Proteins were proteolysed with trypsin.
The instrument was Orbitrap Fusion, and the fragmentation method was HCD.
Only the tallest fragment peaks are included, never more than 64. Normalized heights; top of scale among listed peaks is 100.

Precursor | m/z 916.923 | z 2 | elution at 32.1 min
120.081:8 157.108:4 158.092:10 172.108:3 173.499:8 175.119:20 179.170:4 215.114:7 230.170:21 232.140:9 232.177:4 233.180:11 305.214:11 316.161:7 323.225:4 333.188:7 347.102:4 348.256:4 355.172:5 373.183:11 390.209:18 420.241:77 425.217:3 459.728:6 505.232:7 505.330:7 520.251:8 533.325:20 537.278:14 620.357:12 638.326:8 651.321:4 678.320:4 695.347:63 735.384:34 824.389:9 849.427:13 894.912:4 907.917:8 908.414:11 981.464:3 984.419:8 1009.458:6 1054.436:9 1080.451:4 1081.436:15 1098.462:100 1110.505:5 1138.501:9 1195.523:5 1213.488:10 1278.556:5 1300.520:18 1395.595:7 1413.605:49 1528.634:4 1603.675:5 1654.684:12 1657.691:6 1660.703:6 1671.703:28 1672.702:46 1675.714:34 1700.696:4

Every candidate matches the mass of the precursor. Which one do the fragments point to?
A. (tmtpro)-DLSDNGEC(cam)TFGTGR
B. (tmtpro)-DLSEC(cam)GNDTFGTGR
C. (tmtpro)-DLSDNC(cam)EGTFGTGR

Candidate C, (tmtpro)-DLSDNC(cam)EGTFGTGR.

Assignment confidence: very high, 99%
What each peak is: y1 (175.119) | y2 (232.140) | y3 (333.188) | y4 (390.209) | y5 (537.278) | y6 (638.326) | y7 (695.347) | y8 (824.389) | y9 (984.419) | y10 (1098.462) | y11 (1213.488) | y12 (1300.520) | y13 (1413.605) | b1 (420.241) | b2 (533.325) | b3 (620.357) | b4 (735.384) | b5 (849.427) | b6 (1009.458) | b7 (1138.501) | b8 (1195.523) | y1-H2O (157.108) | y1-NH3 (158.092) | y2-NH3 (215.114) | y3-NH3 (316.161) | y4-NH3 (373.183) | y5-NH3 (520.251) | y7-NH3 (678.320) | y10-H2O (1080.451) | y10-NH3 (1081.436) | y13-H2O (1395.595) | b9-H2O (1278.556) | a2 (505.330) | a6 (981.464) | a7 (1110.505) | prec-H2O(2+) (907.917) | prec-NH3(2+) (908.414) | int(C(cam)EG) (347.102) | immonium F (120.081) | whole tag (305.214)